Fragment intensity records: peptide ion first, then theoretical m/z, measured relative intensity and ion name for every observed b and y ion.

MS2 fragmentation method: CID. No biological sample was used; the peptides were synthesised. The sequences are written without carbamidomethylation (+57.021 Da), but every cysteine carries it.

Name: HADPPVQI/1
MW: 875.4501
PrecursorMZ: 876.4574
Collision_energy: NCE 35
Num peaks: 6
324.130 1 b3
456.282 4 y4
553.334 100 y5
617.304 8 b6
668.361 13 y6
745.363 16 b7

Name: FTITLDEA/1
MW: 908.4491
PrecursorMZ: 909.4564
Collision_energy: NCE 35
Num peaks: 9
334.124 4 y3
447.209 7 y4
463.255 11 b4
548.256 44 y5
576.339 41 b5
661.340 33 y6
691.366 78 b6
762.388 4 y7
820.409 100 b7

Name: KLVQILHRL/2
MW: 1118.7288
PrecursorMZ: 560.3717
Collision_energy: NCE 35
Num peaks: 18
242.186 10 b2
288.203 16 y2
341.255 19 b3
390.248 4 y6++
416.774 2 b7++
425.262 38 y3
439.782 25 y7++
469.313 4 b4
494.824 100 b8++
496.324 53 y8++
538.346 59 y4
582.397 9 b5
651.430 31 y5
695.481 13 b6
779.489 42 y6
832.540 13 b7
878.557 43 y7
991.641 14 y8

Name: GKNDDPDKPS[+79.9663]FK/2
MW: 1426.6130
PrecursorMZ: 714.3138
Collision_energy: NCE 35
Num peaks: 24
294.181 6 y2
300.167 3 b3
415.194 21 b4
435.701 1 b8++
449.707 1 y7++
461.180 9 y3
484.228 5 b9++
507.221 2 y8++
530.221 100 b5
558.232 24 y4
564.734 3 y9++
621.756 14 y10++
627.273 6 b6
641.261 6 b11++
686.327 47 y5
742.300 40 b7
801.354 15 y6
870.395 50 b8
898.407 73 y7
1013.434 15 y8
1128.461 3 y9
1134.446 2 b10
1242.504 2 y10
1281.515 4 b11

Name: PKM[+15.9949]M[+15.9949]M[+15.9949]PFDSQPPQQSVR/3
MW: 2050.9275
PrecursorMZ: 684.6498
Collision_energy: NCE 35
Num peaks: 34
226.155 3 b2
245.143 2 y4++
357.698 9 y6++
361.219 4 y3
382.661 1 b6++
406.225 99 y7++
456.195 6 b7++
470.254 3 y8++
489.278 5 y4
513.708 31 b8++
520.226 5 b4
557.224 13 b9++
571.283 5 y10++
617.337 4 y5
621.254 72 b10++
644.818 4 y11++
667.261 59 b5
669.780 10 b11++
693.344 2 y12++
714.389 17 y6
764.314 2 b6
782.336 2 b13++
811.442 100 y7
840.379 1 y14++
846.365 3 b14++
889.881 5 b15++
911.382 4 b7
913.897 2 y15++
939.501 10 y8
977.945 2 y16++
1026.409 16 b8
1113.441 2 b9
1141.560 2 y10
1241.500 19 b10

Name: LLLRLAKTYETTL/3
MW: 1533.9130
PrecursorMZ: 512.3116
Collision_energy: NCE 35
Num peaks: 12
227.175 2 b2
233.150 4 y2
455.316 2 b8++
463.240 25 y4
496.361 2 b4
536.847 2 b9++
601.369 6 b10++
651.893 13 b11++
654.880 11 y11++
680.482 7 b6
702.417 100 b12++
711.422 3 y12++

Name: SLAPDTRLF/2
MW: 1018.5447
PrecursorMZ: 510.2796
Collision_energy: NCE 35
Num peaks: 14
166.086 2 y1
201.123 32 b2
272.160 37 b3
279.170 1 y2
374.703 61 y6++
410.222 82 y7++
427.740 4 b8++
466.764 1 y8++
536.319 3 y4
651.346 3 y5
741.389 2 b7
748.399 100 y6
819.436 31 y7
854.473 5 b8

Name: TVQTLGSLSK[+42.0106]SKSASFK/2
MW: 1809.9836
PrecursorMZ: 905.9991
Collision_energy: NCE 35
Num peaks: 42
294.181 4 y2
329.182 3 b3
381.213 9 y3
430.230 5 b4
452.250 7 y4
506.277 7 y9++
529.298 1 b10++
539.282 16 y5
543.314 5 b5
562.819 2 y10++
572.814 1 b11++
600.335 3 b6
606.335 5 y11++
634.846 5 y12++
667.377 11 y6
680.378 1 b13++
687.367 4 b7
691.388 7 y13++
715.896 2 b14++
741.912 19 y14++
754.409 26 y7
759.412 8 b15++
800.451 3 b8
805.941 45 y15++
832.946 5 b16++
855.475 4 y16++
887.483 43 b9
924.515 17 y8
1011.547 55 y9
1057.589 4 b10
1124.631 18 y10
1144.621 2 b11
1211.663 26 y11
1268.684 100 y12
1272.716 3 b12
1359.748 5 b13
1381.769 14 y13
1430.785 7 b14
1482.816 17 y14
1517.817 8 b15
1610.875 2 y15
1664.885 4 b16

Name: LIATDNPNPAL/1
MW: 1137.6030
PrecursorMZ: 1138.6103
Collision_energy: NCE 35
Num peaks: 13
414.235 3 y4
511.287 80 y5
514.287 2 b5
625.330 26 y6
628.330 18 b6
725.383 9 b7
740.357 9 y7
839.426 93 b8
841.405 35 y8
912.442 100 y9
936.479 14 b9
1007.516 92 b10
1025.526 8 y10

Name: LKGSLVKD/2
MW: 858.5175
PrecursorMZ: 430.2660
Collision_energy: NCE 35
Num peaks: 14
134.045 2 y1
242.186 19 b2
262.140 13 y2
361.208 4 y3
363.747 7 b7++
373.724 19 y7++
386.240 2 b4
474.292 2 y4
499.324 3 b5
561.324 3 y5
598.392 32 b6
618.346 100 y6
726.487 5 b7
746.441 5 y7

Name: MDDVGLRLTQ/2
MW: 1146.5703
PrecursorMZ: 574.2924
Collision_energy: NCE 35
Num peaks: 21
247.075 7 b2
248.124 10 y2
344.211 5 y6++
361.208 5 y3
362.102 27 b3
450.734 2 b8++
451.259 2 y8++
461.170 23 b4
501.258 19 b9++
508.772 5 y9++
517.309 36 y4
518.192 16 b5
630.393 14 y5
631.276 21 b6
687.415 100 y6
786.483 14 y7
787.377 24 b7
900.461 25 b8
901.510 31 y8
1001.508 53 b9
1016.537 7 y9

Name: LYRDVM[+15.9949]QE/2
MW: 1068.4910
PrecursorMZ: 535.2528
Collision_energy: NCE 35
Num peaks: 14
276.119 31 y2
277.155 12 b2
397.697 7 b6++
423.154 27 y3
433.256 21 b3
461.726 85 b7++
522.223 7 y4
548.283 10 b4
637.250 9 y5
647.351 36 b5
793.351 29 y6
794.387 100 b6
922.445 27 b7
956.414 5 y7